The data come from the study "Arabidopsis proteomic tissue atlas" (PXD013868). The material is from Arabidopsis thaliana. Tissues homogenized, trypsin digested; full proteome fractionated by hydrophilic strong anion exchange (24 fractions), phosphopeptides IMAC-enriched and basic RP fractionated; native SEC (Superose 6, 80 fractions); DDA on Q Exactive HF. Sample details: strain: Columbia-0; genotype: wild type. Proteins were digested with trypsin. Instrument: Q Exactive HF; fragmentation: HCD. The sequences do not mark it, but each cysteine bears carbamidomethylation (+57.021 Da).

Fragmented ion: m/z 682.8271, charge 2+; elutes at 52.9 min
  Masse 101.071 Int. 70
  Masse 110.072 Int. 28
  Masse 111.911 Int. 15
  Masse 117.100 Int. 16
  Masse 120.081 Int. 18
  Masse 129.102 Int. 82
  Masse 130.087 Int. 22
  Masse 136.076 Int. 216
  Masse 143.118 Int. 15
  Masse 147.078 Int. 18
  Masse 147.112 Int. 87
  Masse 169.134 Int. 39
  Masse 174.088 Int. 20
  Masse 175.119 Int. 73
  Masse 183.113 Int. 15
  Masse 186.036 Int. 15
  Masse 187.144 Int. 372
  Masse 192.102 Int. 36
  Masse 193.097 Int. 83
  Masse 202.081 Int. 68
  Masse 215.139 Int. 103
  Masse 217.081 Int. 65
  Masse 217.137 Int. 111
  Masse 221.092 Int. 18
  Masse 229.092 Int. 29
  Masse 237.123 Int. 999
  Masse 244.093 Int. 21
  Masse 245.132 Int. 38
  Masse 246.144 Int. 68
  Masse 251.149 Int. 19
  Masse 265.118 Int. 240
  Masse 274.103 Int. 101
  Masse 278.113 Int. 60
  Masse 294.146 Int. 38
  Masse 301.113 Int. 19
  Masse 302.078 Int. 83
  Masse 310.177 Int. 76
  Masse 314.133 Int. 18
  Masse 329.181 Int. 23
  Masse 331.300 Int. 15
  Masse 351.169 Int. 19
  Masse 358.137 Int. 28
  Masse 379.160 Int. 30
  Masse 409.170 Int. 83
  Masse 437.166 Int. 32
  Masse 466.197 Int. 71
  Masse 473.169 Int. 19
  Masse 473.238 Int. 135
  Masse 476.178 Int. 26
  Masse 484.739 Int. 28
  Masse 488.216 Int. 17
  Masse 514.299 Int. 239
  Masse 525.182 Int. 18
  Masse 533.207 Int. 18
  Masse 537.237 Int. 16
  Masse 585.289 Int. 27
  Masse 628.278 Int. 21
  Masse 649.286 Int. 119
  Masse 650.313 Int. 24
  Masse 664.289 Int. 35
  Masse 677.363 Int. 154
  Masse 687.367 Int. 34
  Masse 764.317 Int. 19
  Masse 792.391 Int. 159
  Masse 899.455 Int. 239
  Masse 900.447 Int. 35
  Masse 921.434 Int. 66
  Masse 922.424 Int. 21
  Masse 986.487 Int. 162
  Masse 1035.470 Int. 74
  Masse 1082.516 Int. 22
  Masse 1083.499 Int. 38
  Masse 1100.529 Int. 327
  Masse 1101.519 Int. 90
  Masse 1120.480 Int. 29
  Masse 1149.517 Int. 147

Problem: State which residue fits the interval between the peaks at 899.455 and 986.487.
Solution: The gap comes to 87.032. The residue that fits is serine (S), residue mass 87.032.

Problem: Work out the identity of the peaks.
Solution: 147.11 [y1 +K]; 310.18 [y2 +Y]; 473.24 [y3 +Y]; 687.37 [y5 +TI]; 899.46 [y7 +PD]; 986.49 [y8 +S]; 1100.53 [y9 +N]; 265.12 [b2 +TY]; 379.16 [b3 +N]; 466.20 [b4 +S]; 129.10 [y1-H2O]; 130.09 [y1-NH3]; 484.74 [y8-H2O++]; 1082.52 [y9-H2O]; 1083.50 [y9-NH3]; 237.12 [a2]; 351.17 [a3]; 174.09 [internal NS-CO]; 187.14 [internal TI-CO]; 202.08 [internal NS]; 215.14 [internal TI]; 217.08 [internal DT]; 278.11 [internal YN]; 314.13 [internal PDT]; 136.08 [imm(Y)]

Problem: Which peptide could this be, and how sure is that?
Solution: TYNSPDTIYYK [fairly high, 90%]

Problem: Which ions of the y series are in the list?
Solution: y1, y2, y3, y5, y7, y8 and y9.

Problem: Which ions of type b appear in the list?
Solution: b2, b3 and b4.

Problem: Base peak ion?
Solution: m/z: 237.123 | Ion: a2 | Description: the first 2 residues (TY), charge 1+, minus CO

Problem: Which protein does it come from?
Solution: Histone acetyltransferase GCN5 (HAG1, Q9AR19), residues 534 to 544; number of other genes with the same peptide: 1.